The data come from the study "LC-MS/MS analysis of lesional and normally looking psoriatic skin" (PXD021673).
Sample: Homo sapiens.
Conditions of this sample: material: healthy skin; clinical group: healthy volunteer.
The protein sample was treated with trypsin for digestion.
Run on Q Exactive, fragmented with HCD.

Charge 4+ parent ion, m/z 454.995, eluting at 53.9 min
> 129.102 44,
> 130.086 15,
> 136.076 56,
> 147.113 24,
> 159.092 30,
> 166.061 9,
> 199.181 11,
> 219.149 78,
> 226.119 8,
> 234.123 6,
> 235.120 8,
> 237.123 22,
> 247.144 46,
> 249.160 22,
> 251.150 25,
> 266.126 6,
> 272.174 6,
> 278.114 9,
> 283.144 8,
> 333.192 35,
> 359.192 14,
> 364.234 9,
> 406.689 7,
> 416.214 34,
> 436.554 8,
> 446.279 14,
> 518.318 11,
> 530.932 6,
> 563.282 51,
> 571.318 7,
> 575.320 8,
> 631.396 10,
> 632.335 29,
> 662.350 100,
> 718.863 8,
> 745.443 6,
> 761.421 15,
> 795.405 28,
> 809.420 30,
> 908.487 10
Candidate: LLHQSSDKFVSELWK
Confidence: almost certain
PTMs: none | Molecular formula: C84H129N21O24 | Theoretical neutral mass: 1815.9519 Da | Intensity explained: 38% | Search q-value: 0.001 | From protein: Myosin-9 (MYH9, P35579) | Location: 599-613 | Protein's organism: Homo sapiens | Termini: one end was not made by the enzyme
Annotated peaks: 147.113 [y1+] | 333.192 [y2+] | 446.279 [y3+] | 575.320 [y4+] | 662.350 [y5+] | 761.421 [y6+] | 908.487 [y7+] | 530.932 [y13+++] | 364.234 [b3+] | 129.102 [y1-H2O+] | 130.086 [y1-NH3+] | 718.863 [y12-NH3++] | 199.181 [a2+] | 159.092 [imm(W)]